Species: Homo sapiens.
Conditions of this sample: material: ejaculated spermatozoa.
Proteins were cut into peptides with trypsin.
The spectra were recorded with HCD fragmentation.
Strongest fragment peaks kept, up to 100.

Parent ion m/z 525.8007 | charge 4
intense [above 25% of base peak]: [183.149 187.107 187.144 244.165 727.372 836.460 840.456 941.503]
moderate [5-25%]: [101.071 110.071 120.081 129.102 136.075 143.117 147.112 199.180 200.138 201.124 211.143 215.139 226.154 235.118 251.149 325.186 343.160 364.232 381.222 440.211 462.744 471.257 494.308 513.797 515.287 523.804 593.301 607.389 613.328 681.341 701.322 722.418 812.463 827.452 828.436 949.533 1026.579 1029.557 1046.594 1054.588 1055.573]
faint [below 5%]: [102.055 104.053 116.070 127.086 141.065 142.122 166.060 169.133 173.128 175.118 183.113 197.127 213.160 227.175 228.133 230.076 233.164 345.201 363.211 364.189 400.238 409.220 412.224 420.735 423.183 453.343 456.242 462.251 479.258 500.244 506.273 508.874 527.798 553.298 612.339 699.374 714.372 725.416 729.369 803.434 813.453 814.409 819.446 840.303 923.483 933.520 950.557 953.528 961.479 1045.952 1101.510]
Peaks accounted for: y1 = 147.112, y2 = 244.165, y3 = 381.222, y4 = 494.308, y5 = 607.389, y6 = 722.418, y7 = 836.460, y8 = 949.533, y9 = 1046.594, y9²⁺ = 523.804, b2 = 215.139, b6 = 714.372, b7 = 827.452, b8 = 941.503, b8²⁺ = 471.257, b9 = 1054.588, b9²⁺ = 527.798, y1-H2O = 129.102, y2-H2O = 226.154, y3-H2O = 363.211, y7-NH3 = 819.446, y9-NH3 = 1029.557, y9-NH3²⁺ = 515.287, b2-H2O = 197.127, b8-H2O = 923.483, b8-H2O²⁺ = 462.251, b8-NH3²⁺ = 462.744, a2 = 187.144, int(IP-CO) = 183.149, int(LL-CO) = 199.180, int(LN-CO) = 200.138, int(IP) = 211.143, int(LL) = 227.175, int(LN) = 228.133, int(ND) = 230.076, int(HP) = 235.118, int(IH) = 251.149, int(NIP) = 325.186, int(IND) = 343.160, int(IIH) = 364.232, int(PIND) = 440.211, int(INDI) = 456.242, int(DIIH) = 479.258, int(LDDR) = 500.244, int(PINDI) = 553.298, immonium H = 110.071
Possible peptides:
* TLDDRLLNIPINDIIHPK, firm
Mods: none
Chemical formula: C94H158N26O28
Precursor error: -0.1 ppm
Intensity explained: 63%
Backbone bonds with an ion: 13 of 17
Precursor neutral mass: 2099.174 Da
Order taken from the database: T1-L2, D3-L6